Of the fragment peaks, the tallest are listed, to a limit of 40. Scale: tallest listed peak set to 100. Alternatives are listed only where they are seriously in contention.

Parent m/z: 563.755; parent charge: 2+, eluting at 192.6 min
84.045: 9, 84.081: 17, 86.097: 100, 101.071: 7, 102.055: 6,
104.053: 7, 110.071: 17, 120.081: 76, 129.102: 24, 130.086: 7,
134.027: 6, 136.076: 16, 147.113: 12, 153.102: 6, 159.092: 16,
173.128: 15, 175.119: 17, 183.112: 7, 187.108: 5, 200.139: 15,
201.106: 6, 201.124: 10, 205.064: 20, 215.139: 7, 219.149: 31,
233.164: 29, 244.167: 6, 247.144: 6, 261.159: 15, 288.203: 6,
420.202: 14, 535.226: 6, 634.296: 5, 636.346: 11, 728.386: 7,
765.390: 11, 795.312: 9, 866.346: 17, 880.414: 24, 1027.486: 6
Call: LFAC(+58.01)VDGMGR
Estimated confidence: 0.99
Molecular formula: C47H75N13O15S2
Calculated monoisotopic mass: 1125.4947 Da
Share of listed intensity explained: 47%
Bonds covered: 6 of 9
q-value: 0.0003
Observed mass: 1125.495 Da
Order not shown by the fragments: L1-F2, G7-G9
Peak identities: y1 = 175.12 | y4 = 420.20 | y5 = 535.23 | y6 = 634.30 | y7 = 795.31 | y8 = 866.35 | b2 = 261.16 | a2 = 233.16 | imm. L/I = 86.10 | imm. M = 104.05 | imm. F = 120.08

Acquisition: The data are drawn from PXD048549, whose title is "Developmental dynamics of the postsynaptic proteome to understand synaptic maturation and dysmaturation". Species listed for the study: Callithrix jacchus and Mus musculus. Recorded for this sample: health: normal; time: adult; extract: postsynaptic density fraction. The digest was prepared with trypsin. MS2 spectra: HCD, acquired on Q Exactive HF-X.